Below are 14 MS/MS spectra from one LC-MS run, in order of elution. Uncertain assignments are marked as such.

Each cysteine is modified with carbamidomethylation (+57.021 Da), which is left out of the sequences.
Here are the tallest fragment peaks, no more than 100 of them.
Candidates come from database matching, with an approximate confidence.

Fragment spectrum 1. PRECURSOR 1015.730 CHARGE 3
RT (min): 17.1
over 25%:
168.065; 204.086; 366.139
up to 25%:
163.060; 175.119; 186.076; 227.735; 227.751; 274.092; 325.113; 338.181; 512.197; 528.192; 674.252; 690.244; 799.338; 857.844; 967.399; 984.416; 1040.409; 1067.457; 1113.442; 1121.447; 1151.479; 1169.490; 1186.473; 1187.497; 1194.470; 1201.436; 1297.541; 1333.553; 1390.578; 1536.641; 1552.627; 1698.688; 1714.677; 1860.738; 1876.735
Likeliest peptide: NASNMEYR carrying about 2061 Da of N-glycan of unsettled composition
Posterior probability: 90%
Peak identities:
  168.065 HexNAc-2H2O oxonium
  175.119 y1
  186.076 HexNAc-H2O oxonium
  204.086 HexNAc oxonium
  338.181 y2
  366.139 HexHexNAc oxonium
  512.197 HexHexNAcFuc oxonium
  528.192 Hex2HexNAc oxonium
  799.338 y6
  857.844 Y4++
  984.416 Y0
  1187.497 Y1
  1333.553 Y1+Fuc
  1390.578 Y2
  1536.641 Y2+Fuc
  1552.627 Y3
  1714.677 Y4
  1876.735 Y5

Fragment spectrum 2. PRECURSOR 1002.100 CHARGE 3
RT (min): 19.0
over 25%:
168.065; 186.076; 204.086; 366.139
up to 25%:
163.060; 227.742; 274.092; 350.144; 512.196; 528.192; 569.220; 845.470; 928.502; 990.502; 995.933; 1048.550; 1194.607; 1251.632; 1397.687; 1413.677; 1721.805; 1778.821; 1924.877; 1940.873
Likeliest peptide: none found

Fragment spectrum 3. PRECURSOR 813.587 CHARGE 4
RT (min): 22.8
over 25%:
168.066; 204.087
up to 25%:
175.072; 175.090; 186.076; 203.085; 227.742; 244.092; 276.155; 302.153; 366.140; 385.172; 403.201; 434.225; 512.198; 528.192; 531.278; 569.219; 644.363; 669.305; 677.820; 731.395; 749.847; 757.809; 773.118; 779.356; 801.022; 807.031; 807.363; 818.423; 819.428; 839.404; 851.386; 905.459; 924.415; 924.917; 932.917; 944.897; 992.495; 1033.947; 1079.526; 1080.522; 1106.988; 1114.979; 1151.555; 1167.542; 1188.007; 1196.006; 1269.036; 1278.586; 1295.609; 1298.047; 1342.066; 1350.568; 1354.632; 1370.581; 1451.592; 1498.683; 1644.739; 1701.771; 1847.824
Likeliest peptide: unassigned

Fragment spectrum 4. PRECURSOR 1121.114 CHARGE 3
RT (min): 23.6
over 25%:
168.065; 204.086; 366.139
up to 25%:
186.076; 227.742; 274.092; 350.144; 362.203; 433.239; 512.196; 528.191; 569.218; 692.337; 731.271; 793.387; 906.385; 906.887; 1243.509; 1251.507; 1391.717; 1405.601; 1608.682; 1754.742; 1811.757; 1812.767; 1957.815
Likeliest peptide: DYGNYTCVATNK with an N-glycan of about 1956 Da, composition not settled
Posterior probability: 90%
Peak identities:
  168.065 HexNAc-2H2O oxonium
  186.076 HexNAc-H2O oxonium
  204.086 HexNAc oxonium
  362.203 y3
  366.139 HexHexNAc oxonium
  433.239 y4
  512.196 HexHexNAcFuc oxonium
  528.191 Hex2HexNAc oxonium
  692.337 y6
  793.387 y7
  906.385 Y2++
  906.887 Y2++ isotope
  1405.601 Y0
  1608.682 Y1
  1754.742 Y1+Fuc
  1811.757 Y2
  1812.767 Y2 isotope
  1957.815 Y2+Fuc

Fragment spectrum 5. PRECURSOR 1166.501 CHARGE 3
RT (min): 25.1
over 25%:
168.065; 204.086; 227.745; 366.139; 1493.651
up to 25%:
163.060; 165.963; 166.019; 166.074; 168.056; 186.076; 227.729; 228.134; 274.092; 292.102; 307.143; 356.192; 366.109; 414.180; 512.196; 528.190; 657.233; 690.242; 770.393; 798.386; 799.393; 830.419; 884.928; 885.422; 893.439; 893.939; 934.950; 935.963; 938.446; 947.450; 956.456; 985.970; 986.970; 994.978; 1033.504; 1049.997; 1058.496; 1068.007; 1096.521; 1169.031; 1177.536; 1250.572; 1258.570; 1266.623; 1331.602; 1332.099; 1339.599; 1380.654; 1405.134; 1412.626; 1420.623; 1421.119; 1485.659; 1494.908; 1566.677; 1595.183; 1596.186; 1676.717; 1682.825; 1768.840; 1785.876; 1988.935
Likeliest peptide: LNQASFHSAPNVNVCK, glycosylated (about 1712 Da of glycan, composition uncertain)
Posterior probability: 90%
Peak identities:
  168.065 HexNAc-2H2O oxonium
  186.076 HexNAc-H2O oxonium
  204.086 HexNAc oxonium
  228.134 b2
  307.143 y2
  356.192 b3
  366.139 HexHexNAc oxonium
  512.196 HexHexNAcFuc oxonium
  528.190 Hex2HexNAc oxonium
  770.393 a7
  798.386 b7
  799.393 b7 isotope
  830.419 y7
  885.422 b8
  893.439 Y0++
  893.939 Y0++ isotope
  938.446 b9-H2O
  956.456 b9
  994.978 Y1++
  1068.007 Y1+Fuc++
  1096.521 Y2++
  1177.536 Y3++
  1258.570 Y4++
  1266.623 b12
  1339.599 Y5++
  1380.654 b13
  1785.876 Y0
  1988.935 Y1

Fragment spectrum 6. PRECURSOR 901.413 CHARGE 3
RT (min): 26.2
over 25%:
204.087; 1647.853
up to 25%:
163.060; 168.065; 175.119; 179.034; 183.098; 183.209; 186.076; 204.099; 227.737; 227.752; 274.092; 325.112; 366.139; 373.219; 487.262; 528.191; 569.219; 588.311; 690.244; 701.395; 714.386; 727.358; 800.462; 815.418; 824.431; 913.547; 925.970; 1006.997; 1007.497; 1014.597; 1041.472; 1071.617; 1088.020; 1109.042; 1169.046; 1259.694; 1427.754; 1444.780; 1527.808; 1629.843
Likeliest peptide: AN[+1257.4494]STGTLVITNPTR
Posterior probability: 90%
Peak identities:
  168.065 HexNAc-2H2O oxonium
  175.119 y1
  186.076 HexNAc-H2O oxonium
  204.087 HexNAc oxonium
  366.139 HexHexNAc oxonium
  373.219 y3
  487.262 y4
  528.191 Hex2HexNAc oxonium
  588.311 y5
  701.395 y6
  727.358 b8-NH3
  800.462 y7
  824.431 Y1++
  913.547 y8
  925.970 Y2++
  1006.997 Y3++
  1007.497 Y3++ isotope
  1014.597 y9
  1071.617 y10
  1088.020 Y4++
  1169.046 Y5++
  1259.694 y12
  1444.780 Y0
  1647.853 Y1

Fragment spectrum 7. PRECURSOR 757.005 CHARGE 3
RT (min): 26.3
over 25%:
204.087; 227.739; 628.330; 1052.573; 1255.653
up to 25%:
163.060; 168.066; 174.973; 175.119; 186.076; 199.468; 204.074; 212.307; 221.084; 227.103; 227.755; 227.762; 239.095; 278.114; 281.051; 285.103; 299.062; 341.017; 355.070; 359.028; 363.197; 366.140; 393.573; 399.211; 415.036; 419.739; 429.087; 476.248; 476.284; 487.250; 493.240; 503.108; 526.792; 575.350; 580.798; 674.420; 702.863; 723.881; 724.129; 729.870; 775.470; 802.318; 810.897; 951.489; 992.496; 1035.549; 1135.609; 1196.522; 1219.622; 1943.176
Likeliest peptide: N[+1216.4229]YTVVLSTR
Posterior probability: 90%
Peak identities:
  168.066 HexNAc-2H2O oxonium
  175.119 y1
  186.076 HexNAc-H2O oxonium
  204.087 HexNAc oxonium
  278.114 b2
  363.197 y3
  366.140 HexHexNAc oxonium
  476.284 y4
  526.792 Y0++
  575.350 y5
  628.330 Y1++
  674.420 y6
  729.870 Y2++
  775.470 y7
  810.897 Y3++
  1052.573 Y0
  1255.653 Y1

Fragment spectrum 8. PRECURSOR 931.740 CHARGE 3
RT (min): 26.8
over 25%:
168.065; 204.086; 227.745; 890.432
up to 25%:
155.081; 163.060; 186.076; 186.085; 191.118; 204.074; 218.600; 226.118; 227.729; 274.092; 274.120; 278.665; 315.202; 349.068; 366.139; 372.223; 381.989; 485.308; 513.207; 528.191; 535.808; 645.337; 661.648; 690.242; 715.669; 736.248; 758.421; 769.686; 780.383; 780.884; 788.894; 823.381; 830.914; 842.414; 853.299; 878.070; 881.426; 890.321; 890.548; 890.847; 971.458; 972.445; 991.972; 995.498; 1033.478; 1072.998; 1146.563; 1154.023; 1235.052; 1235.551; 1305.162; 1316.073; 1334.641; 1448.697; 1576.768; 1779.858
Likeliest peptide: KN[+1216.4229]STLCDLCIGPAK
Posterior probability: 90%
Peak identities:
  155.081 internal GP
  168.065 HexNAc-2H2O oxonium
  186.076 HexNAc-H2O oxonium
  204.086 HexNAc oxonium
  226.118 b2-NH3
  274.120 internal LC
  315.202 y3
  366.139 HexHexNAc oxonium
  372.223 y4
  485.308 y5
  528.191 Hex2HexNAc oxonium
  645.337 y6
  661.648 Y2+++
  715.669 Y3+++
  758.421 y7
  769.686 Y4+++
  788.894 Y0++
  890.432 Y1++
  991.972 Y2++
  1033.478 y9
  1072.998 Y3++
  1146.563 y10
  1154.023 Y4++
  1235.052 Y5++
  1235.551 Y5++ isotope
  1334.641 y12
  1576.768 Y0
  1779.858 Y1

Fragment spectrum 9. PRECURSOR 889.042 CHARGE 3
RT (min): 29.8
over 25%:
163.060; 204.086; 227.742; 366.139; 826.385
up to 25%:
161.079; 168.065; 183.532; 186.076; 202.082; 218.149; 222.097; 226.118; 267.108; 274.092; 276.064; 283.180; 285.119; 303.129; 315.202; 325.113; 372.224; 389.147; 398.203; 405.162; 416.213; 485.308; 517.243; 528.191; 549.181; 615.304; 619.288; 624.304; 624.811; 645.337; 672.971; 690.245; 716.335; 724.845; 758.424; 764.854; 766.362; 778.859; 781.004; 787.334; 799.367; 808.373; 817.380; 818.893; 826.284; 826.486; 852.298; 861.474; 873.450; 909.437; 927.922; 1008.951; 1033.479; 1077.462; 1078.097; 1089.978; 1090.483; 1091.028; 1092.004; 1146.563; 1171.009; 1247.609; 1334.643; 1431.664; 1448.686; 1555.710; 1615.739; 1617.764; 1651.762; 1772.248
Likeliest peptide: N[+1216.4229]STLCDLCIGPAK
Posterior probability: 90%
Peak identities:
  168.065 HexNAc-2H2O oxonium
  186.076 HexNAc-H2O oxonium
  202.082 b2
  204.086 HexNAc oxonium
  218.149 y2
  226.118 internal GPA
  276.064 internal CD
  285.119 b3-H2O
  303.129 b3
  315.202 y3
  366.139 HexHexNAc oxonium
  372.224 y4
  389.147 internal LCD
  398.203 b4-H2O
  416.213 b4
  485.308 y5
  517.243 y9++
  528.191 Hex2HexNAc oxonium
  549.181 internal CDLC
  615.304 y11-H2O++
  624.304 y11++
  624.811 y11++ isotope
  645.337 y6
  672.971 Y3+++
  724.845 Y0++
  758.424 y7
  781.004 Y5+++
  787.334 b7-NH3
  826.385 Y1++
  873.450 y8
  927.922 Y2++
  1008.951 Y3++
  1033.479 y9
  1077.462 b9
  1089.978 Y4++
  1090.483 Y4++ isotope
  1146.563 y10
  1171.009 Y5++
  1247.609 y11
  1334.643 y12
  1448.686 Y0
  1651.762 Y1

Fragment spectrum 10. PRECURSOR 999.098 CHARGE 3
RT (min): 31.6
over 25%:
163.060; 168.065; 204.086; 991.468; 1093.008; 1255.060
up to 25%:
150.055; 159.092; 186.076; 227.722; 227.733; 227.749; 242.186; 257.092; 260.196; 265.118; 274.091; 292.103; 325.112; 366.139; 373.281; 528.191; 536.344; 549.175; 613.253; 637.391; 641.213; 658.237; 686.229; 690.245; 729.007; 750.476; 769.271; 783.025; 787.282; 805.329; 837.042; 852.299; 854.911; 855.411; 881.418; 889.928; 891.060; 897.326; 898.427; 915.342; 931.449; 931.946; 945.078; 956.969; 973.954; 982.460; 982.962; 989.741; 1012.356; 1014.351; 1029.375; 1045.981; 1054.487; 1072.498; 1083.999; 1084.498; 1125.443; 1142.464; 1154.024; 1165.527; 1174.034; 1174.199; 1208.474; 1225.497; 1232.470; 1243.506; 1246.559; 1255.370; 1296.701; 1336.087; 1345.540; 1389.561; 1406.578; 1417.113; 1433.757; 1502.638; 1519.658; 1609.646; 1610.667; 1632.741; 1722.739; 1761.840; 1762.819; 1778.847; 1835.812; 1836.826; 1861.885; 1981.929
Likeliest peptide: WSCDHTQNITYLLK with an N-glycan of about 1216 Da, composition not settled
Posterior probability: 90%
Peak identities:
  159.092 imm W
  168.065 HexNAc-2H2O oxonium
  186.076 HexNAc-H2O oxonium
  204.086 HexNAc oxonium
  242.186 y2-H2O
  260.196 y2
  265.118 internal TY
  366.139 HexHexNAc oxonium
  373.281 y3
  528.191 Hex2HexNAc oxonium
  536.344 y4
  549.175 b4
  613.253 b10-H2O++
  637.391 y5
  658.237 a5
  686.229 b5
  729.007 Y2+++
  750.476 y6
  769.271 b6-H2O
  783.025 Y3+++
  787.282 b6
  837.042 Y4+++
  889.928 Y0++
  891.060 Y5+++
  897.326 b7-H2O
  915.342 b7
  991.468 Y1++
  1012.356 b8-NH3
  1029.375 b8
  1093.008 Y2++
  1125.443 b9-NH3
  1142.464 b9
  1174.034 Y3++
  1225.497 b10-H2O
  1243.506 b10
  1255.060 Y4++
  1336.087 Y5++
  1389.561 b11-NH3
  1406.578 b11
  1502.638 b12-NH3
  1519.658 b12
  1632.741 b13
  1778.847 Y0
  1981.929 Y1

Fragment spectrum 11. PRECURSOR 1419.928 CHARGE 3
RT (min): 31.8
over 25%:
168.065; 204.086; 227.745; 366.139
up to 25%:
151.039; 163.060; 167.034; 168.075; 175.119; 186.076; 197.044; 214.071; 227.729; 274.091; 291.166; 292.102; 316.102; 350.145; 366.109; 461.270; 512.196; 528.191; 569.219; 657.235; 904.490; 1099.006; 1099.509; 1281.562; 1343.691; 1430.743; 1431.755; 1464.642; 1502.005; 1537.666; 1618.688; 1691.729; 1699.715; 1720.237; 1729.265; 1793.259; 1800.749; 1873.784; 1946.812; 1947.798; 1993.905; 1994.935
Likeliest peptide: TN[+2262.8143]STCSPNLDACLVAVSGK isolated at M+1
Posterior probability: 90%
Peak identities:
  168.065 HexNAc-2H2O oxonium
  186.076 HexNAc-H2O oxonium
  204.086 HexNAc oxonium
  274.091 NeuAc-H2O oxonium
  291.166 y3
  292.102 NeuAc oxonium
  366.139 HexHexNAc oxonium
  461.270 y5
  512.196 HexHexNAcFuc oxonium
  528.191 Hex2HexNAc oxonium
  657.235 HexHexNAcNeuAc oxonium
  904.490 y9
  1099.006 Y1++
  1099.509 Y1++ isotope
  1281.562 Y3++
  1343.691 y13

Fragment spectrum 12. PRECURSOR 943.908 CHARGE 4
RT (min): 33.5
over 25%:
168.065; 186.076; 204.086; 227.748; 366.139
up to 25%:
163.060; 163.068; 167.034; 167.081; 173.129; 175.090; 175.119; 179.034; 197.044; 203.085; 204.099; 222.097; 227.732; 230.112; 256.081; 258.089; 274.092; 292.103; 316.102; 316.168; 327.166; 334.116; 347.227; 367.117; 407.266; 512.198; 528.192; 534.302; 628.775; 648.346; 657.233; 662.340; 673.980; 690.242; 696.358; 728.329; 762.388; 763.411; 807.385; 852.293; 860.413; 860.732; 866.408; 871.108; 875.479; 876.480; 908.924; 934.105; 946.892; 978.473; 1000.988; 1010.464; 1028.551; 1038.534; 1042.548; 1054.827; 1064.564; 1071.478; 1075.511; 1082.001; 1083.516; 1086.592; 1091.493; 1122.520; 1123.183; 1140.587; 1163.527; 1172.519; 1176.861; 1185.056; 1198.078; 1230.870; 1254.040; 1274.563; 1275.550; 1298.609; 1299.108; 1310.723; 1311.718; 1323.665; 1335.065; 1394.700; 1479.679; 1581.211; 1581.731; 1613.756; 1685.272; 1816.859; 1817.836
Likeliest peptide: LDPPCTNTTAPSTYLNNPYVR plus an N-glycan near 1378 Da; its composition is open
Posterior probability: 90%
Peak identities:
  168.065 HexNAc-2H2O oxonium
  175.119 y1
  186.076 HexNAc-H2O oxonium
  204.086 HexNAc oxonium
  258.089 internal PC
  366.139 HexHexNAc oxonium
  528.192 Hex2HexNAc oxonium
  534.302 y4
  648.346 y5
  662.340 y11++
  762.388 y6
  866.408 Y1+++
  875.479 y7
  934.105 Y2+++
  1038.534 y8
  1071.478 b10
  1083.516 y19++
  1299.108 Y1++
  1323.665 y11
  1394.700 y12

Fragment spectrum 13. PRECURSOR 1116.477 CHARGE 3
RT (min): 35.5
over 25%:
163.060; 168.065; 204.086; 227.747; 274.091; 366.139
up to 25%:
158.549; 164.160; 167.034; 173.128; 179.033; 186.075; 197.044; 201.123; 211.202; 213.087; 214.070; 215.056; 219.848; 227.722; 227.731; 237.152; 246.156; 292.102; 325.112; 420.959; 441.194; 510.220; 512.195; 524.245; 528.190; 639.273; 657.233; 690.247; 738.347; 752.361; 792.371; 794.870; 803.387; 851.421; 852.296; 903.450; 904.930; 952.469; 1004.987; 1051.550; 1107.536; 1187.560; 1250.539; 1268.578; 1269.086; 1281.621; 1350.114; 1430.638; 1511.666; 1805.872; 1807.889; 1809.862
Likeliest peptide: not identified

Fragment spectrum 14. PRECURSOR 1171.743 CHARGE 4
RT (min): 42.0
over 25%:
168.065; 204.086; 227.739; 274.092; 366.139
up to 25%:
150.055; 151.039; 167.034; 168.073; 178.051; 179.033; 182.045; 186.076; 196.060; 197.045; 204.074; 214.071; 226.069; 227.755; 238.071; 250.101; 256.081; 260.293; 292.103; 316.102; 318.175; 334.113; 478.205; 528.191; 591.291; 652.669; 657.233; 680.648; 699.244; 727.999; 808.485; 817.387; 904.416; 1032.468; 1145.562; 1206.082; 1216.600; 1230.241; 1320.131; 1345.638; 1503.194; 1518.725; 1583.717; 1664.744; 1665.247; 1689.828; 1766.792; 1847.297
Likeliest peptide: SLGEVN[+2245.7990]FTATAEALQSPELCGNK isolated at M+2
Posterior probability: 90%
Peak identities:
  168.065 HexNAc-2H2O oxonium
  186.076 HexNAc-H2O oxonium
  204.086 HexNAc oxonium
  274.092 NeuAc-H2O oxonium
  292.103 NeuAc oxonium
  318.175 y3
  366.139 HexHexNAc oxonium
  478.205 y4
  528.191 Hex2HexNAc oxonium
  591.291 y5
  657.233 HexHexNAcNeuAc oxonium
  817.387 y7
  904.416 y8
  1032.468 y9
  1145.562 y10
  1216.600 y11
  1320.131 Y1++
  1345.638 y12
  1583.717 Y4++
  1664.744 Y5++
  1665.247 Y5++ isotope
  1689.828 y16

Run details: The proteins were cleaved with trypsin. Method used for fragmentation: HCD.